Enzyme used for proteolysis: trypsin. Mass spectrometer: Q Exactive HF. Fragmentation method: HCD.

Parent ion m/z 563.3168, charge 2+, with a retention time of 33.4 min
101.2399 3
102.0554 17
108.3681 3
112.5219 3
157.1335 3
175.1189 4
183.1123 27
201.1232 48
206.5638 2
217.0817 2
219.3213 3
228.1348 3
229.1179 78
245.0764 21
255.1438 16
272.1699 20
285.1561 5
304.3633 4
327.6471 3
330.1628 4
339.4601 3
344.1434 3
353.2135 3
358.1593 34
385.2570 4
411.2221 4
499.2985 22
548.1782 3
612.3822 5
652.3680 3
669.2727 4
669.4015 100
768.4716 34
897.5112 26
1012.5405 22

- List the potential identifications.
  1) LDEVGINLPR (prob. 0.99)

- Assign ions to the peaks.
  669.4015 = y6 | 229.1179 = b2 | 201.1232 = a2 | 358.1593 = b3 | 768.4716 = y7 | 897.5112 = y8 | 1012.5405 = y9 | 499.2985 = y4 | 245.0764 = int. DE | 272.1699 = y2 | 102.0554 = imm(E) | 255.1438 = y2-NH3 | 285.1561 = int. GIN | 612.3822 = y5 | 385.2570 = y3 | 175.1189 = y1 | 330.1628 = a3 | 228.1348 = int. IN | 344.1434 = int. DEV | 217.0817 = int. DE-CO

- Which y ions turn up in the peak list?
  y1, y2, y3, y4, y5, y6, y7, y8 and y9.